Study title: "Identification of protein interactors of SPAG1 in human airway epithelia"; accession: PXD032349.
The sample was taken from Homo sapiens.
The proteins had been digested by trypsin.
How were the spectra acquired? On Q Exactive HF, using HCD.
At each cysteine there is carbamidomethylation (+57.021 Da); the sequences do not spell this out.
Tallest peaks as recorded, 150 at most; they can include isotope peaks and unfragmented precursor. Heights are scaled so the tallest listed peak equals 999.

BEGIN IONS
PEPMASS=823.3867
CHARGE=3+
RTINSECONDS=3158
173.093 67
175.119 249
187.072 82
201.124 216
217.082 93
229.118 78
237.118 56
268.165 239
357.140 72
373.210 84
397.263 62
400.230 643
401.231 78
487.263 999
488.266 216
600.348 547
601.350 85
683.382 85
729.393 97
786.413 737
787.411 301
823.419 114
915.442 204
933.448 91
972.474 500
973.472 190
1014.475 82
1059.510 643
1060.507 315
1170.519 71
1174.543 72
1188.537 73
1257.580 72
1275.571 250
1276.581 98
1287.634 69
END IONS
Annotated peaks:
175.119,y1 +R
400.230,y3 +PQ
487.263,y4 +S
600.348,y5 +I
729.393,y6 +E
786.413,y7 +G
915.442,y8 +E
972.474,y9 +G
1059.510,y10 +S
1188.537,y11 +E
1275.571,y12 +S
173.093,b2 +AT
373.210,b4 +LS
933.448,b10
1170.519,y11-H2O
1257.580,y12-H2O
268.165,b3-H2O
187.072,internal GE
201.124,internal LS
217.082,internal SE
229.118,internal LD
401.231,y3 M+1
488.266,y4 M+1
601.350,y5 M+1
787.411,y7 M+1
973.472,y9 M+1
1060.507,y10 M+1
1276.581,y12 M+1
Match: ATLSSTSGLDLM[Oxidation]SESGEGEISPQR
Certainty: high, 99%
Modified residues: oxidation on M12 | Calculated mass: 2467.1384 Da | Explained intensity: 92% | Bonds covered: 14 of 23 | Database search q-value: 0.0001 | From protein: LIM domain only protein 7 (LMO7, Q8WWI1) | Protein positions: 1006-1029 | Organism: Homo sapiens | Precursor neutral mass: 2467.138 Da | Stretches of unproven order: A1-T2, L3-S4, S5-D10, L11-M12, P22-Q23